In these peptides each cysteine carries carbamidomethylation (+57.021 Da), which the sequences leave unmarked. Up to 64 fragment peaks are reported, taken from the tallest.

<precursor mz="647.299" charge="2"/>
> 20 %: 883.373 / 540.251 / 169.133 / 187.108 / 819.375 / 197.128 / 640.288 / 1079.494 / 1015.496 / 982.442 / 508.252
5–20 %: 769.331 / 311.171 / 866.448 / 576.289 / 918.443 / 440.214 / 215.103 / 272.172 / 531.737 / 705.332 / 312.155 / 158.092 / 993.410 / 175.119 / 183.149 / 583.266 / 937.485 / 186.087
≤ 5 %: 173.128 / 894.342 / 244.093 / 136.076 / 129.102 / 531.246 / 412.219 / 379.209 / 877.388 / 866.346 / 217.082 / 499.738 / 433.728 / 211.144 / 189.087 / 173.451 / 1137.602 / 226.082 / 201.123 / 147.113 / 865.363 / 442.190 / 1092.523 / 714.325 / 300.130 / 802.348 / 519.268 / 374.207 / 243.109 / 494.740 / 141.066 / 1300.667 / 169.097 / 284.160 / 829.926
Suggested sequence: DVPVNEGGM[Oxidation]GFR (0.99)
Modified residues: oxidation on M9
Molecular formula: C54H84N16O19S
Calculated mass: 1292.5819 Da
Matched intensity: 84%
Assigned peaks:
158.092  y1-NH3+
169.133  int(VP-CO)
175.119  y1+
187.108  a2+
197.128  int(VP)
215.103  b2+
226.082  int(NE-H2O)
244.093  int(NE)
284.160  a3+
311.171  int(PVN)
312.155  b3+
379.209  y3+
440.214  int(PVNE)
442.190  y8++
508.252  y10-CH4SO++
519.268  y5-CH4SO+
531.246  y10-H2O++
531.737  y10-NH3++
540.251  y10++
576.289  y6-CH4SO+
583.266  y5+
640.288  y6+
705.332  y7-CH4SO+
769.331  y7+
819.375  y8-CH4SO+
865.363  y8-H2O+
866.346  y8-NH3+
883.373  y8+
918.443  y9-CH4SO+
982.442  y9+
1015.496  y10-CH4SO+
1079.494  y10+

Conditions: Species in the dataset: Sulfurospirillum multivorans and Sulfurospirillum cavolei NBRC 109482. Sample details: material: cells; extract: crude extract, short SDS gel cleanup. enzyme=trypsin. Acquisition details: instrument Orbitrap Fusion, fragmentation HCD.